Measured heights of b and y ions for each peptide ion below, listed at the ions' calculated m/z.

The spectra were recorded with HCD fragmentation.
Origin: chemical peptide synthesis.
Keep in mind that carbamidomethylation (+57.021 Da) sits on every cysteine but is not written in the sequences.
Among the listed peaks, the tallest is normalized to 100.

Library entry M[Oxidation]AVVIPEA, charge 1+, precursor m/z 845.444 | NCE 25
219.080|9% = b2
316.150|32% = y3
318.148|32% = b3
417.217|89% = b4
429.234|17% = y4
528.303|3% = y5
530.301|100% = b5
627.371|2% = y6
756.396|2% = b7

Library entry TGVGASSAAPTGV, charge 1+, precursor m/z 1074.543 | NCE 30
159.076|2% = b2
258.145|4% = b3
276.155|6% = y3
315.166|6% = b4
373.208|100% = y4
386.203|14% = b5
444.245|45% = y5
473.235|7% = b6
515.282|2% = y6
560.267|3% = b7
602.314|3% = y7
631.305|19% = b8
689.346|4% = y8
702.342|38% = b9
799.394|3% = b10
817.405|3% = y10

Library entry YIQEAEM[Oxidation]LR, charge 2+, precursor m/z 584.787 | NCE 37
175.119|69% = y1
277.155|48% = b2
288.203|38% = y2
318.163|10% = y5^2
405.213|17% = b3
435.238|48% = y3
564.281|48% = y4
635.318|100% = y5
764.361|93% = y6
892.419|100% = y7
1005.503|7% = y8

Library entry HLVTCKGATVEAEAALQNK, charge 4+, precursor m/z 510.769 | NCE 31
131.081|19% = y2^2
147.113|100% = y1
251.150|81% = b2
261.156|44% = y2
350.219|19% = b3
389.214|44% = y3
434.229|38% = b8^2
451.266|12% = b4
484.753|31% = b9^2
489.914|12% = b14^3
502.298|50% = y4
534.287|19% = b10^2
564.286|19% = y16^3
573.336|81% = y5
598.808|38% = b11^2
634.327|50% = b12^2
644.373|69% = y6
651.338|19% = y13^2
698.848|31% = b13^2
734.367|19% = b14^2
773.415|38% = y7
795.401|19% = y15^2

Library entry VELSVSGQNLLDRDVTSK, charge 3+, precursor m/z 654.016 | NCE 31
147.113|9% = y1
229.118|100% = b2
234.145|20% = y2
335.193|18% = y3
342.202|9% = b3
429.234|4% = b4
434.261|12% = y4
549.288|2% = y5
580.817|3% = y10^2
644.846|3% = y11^2
673.357|22% = y12^2
705.389|12% = y6
706.381|4% = b13^2
716.873|68% = y13^2
766.407|35% = y14^2
809.923|72% = y15^2
820.416|8% = y7
866.465|76% = y16^2
914.458|1% = b9
930.987|17% = y17^2
933.500|10% = y8
1046.584|5% = y9
1160.627|8% = y10
1288.686|2% = y11
1345.707|4% = y12
1432.739|5% = y13

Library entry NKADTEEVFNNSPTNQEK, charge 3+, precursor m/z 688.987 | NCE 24
147.113|6% = y1
243.145|5% = b2
276.155|7% = y2
314.182|4% = b3
358.682|28% = y6^2
394.675|11% = b7^2
402.198|8% = y7^2
404.214|5% = y3
429.209|5% = b4
444.209|12% = b8^2
459.220|3% = y8^2
516.241|5% = y9^2
517.743|7% = b9^2
518.257|5% = y4
530.257|2% = b5
574.765|8% = b10^2
589.775|18% = y10^2
619.305|5% = y5
631.786|20% = b11^2
639.310|3% = y11^2
659.299|8% = b6
675.302|28% = b12^2
716.357|100% = y6
788.342|42% = b7
803.389|35% = y7
831.374|1% = b15^2
887.411|59% = b8
895.403|4% = b16^2
917.432|26% = y8
959.924|2% = b17^2
1031.475|27% = y9
1034.479|20% = b9
1148.522|8% = b10
1178.544|13% = y10
1262.565|5% = b11
1349.597|4% = b12

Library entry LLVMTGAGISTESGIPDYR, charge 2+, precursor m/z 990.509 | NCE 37
175.119|15% = y1
227.175|38% = b2
326.244|11% = b3
338.182|100% = y2
550.262|24% = y4
720.367|4% = y6
807.400|12% = y7
936.442|3% = y8
1037.490|7% = y9
1124.522|17% = y10
1294.627|12% = y12
1365.664|3% = y13
1422.686|10% = y14
1523.734|6% = y15
1654.774|4% = y16

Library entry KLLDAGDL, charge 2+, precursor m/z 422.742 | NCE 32
132.102|100% = y1
242.186|8% = b2
247.129|26% = y2
304.150|2% = y3
355.270|25% = b3
375.187|1% = y4
470.297|30% = b4
541.334|17% = b5
598.356|20% = b6
713.383|72% = b7

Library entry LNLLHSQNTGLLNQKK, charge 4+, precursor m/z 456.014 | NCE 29
147.113|30% = y1
228.134|80% = b2
259.158|12% = y4^2
275.208|14% = y2
315.700|26% = y5^2
341.218|15% = b3
372.242|14% = y6^2
400.753|22% = y7^2
403.266|12% = y3
451.277|14% = y8^2
456.585|33% = y12^3
494.279|24% = y13^3
517.309|80% = y4
531.974|21% = y14^3
569.988|32% = y15^3
615.844|41% = y11^2
630.393|100% = y5
684.373|75% = y12^2
740.915|32% = y13^2
743.477|33% = y6
797.457|4% = y14^2
800.499|72% = y7
901.547|14% = y8
1015.589|9% = y9
1078.564|6% = b10
1230.680|5% = y11

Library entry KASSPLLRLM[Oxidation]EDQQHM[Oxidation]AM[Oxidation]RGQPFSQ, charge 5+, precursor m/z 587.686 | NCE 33
147.076|100% = y1
200.139|9% = b2
234.108|38% = y2
287.171|3% = b3
374.203|6% = b4
471.256|2% = b5
478.230|3% = y4
584.302|7% = b15^3
633.313|6% = b16^3
679.361|7% = b12^2
743.390|3% = b13^2
777.045|16% = b20^3
807.419|6% = b14^2
819.731|13% = b21^3
854.407|2% = y21^3

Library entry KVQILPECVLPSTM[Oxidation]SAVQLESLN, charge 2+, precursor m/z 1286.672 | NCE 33
133.061|13% = y1
228.171|2% = b2
246.145|9% = y2
333.177|7% = y3
356.229|13% = b3
462.219|6% = y4
469.313|33% = b4
575.304|8% = y5
582.397|100% = b5
679.450|3% = b6
703.362|8% = y6
802.430|2% = y7
808.493|7% = b7
850.442|3% = b15^2
885.960|3% = b16^2
935.494|4% = b17^2
968.523|6% = b8
999.524|3% = b18^2
1056.066|2% = b19^2
1067.592|22% = b9
1180.676|62% = b10
1364.761|2% = b12
1392.667|5% = y13

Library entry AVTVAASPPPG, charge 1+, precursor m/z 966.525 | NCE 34
171.113|2% = b2
173.092|18% = y2
270.145|62% = y3
272.160|7% = b3
367.198|100% = y4
371.229|3% = b4
442.266|3% = b5
454.230|3% = y5